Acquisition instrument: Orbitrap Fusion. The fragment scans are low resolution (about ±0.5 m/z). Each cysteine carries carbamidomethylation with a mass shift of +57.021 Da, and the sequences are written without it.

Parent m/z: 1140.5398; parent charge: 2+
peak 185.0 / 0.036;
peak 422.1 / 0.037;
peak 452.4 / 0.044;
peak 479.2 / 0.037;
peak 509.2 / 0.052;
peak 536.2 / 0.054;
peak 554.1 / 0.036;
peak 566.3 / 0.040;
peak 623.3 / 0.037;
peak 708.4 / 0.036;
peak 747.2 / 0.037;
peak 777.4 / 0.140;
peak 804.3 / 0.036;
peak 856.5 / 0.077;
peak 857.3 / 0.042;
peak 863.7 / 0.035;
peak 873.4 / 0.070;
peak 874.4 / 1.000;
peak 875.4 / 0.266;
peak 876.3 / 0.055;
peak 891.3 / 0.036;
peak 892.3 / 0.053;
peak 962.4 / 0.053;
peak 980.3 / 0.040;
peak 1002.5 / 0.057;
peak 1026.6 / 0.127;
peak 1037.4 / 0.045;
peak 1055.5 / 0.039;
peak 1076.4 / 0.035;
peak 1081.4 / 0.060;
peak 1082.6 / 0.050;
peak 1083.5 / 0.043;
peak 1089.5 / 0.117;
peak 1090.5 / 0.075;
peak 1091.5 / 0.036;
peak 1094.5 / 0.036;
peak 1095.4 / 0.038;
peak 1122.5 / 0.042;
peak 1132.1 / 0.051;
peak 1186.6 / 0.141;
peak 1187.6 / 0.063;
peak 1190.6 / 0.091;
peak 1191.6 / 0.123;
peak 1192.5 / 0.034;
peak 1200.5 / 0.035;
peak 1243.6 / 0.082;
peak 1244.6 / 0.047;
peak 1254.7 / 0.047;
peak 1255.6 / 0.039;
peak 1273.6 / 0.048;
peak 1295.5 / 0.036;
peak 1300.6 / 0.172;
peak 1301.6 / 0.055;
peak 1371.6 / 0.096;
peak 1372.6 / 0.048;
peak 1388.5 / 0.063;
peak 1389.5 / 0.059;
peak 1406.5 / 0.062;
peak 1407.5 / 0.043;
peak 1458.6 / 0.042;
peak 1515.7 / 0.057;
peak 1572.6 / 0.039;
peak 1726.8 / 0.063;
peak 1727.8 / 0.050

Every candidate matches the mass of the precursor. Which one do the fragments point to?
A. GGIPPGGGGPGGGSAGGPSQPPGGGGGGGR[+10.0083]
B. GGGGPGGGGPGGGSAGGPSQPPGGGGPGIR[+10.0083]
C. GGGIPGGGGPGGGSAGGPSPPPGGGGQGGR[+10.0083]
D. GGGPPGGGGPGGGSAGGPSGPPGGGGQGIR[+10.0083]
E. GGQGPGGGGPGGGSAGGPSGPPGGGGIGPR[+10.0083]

B; GGGGPGGGGPGGGSAGGPSQPPGGGGPGIR[+10.0083].

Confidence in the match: 99%
Interpreted peaks: 185.0 y1 | 422.1 b7-H2O | 452.4 y4 | 479.2 b8-H2O | 509.2 y5 | 536.2 b9-H2O | 554.1 b9 | 566.3 y6 | 708.4 b11 | 747.2 b12-H2O | 777.4 y9 | 804.3 b13-H2O | 856.5 y10-H2O | 874.4 y10 | 875.4 y10 13C | 891.3 b14-H2O | 962.4 b15-H2O | 980.3 b15 | 1002.5 y11 | 1026.6 y26^2 | 1037.4 b16 | 1076.4 b17-H2O | 1089.5 y12 | 1090.5 y12 13C | 1094.5 b17 | 1186.6 y13 | 1187.6 y13 13C | 1191.6 b18 | 1192.5 b18 13C | 1243.6 y14 | 1244.6 y14 13C | 1300.6 y15 | 1301.6 y15 13C | 1371.6 y16 | 1372.6 y16 13C | 1388.5 b20-H2O | 1406.5 b20 | 1407.5 b20 13C | 1458.6 y17 | 1515.7 y18 | 1726.8 y21 | 1727.8 y21 13C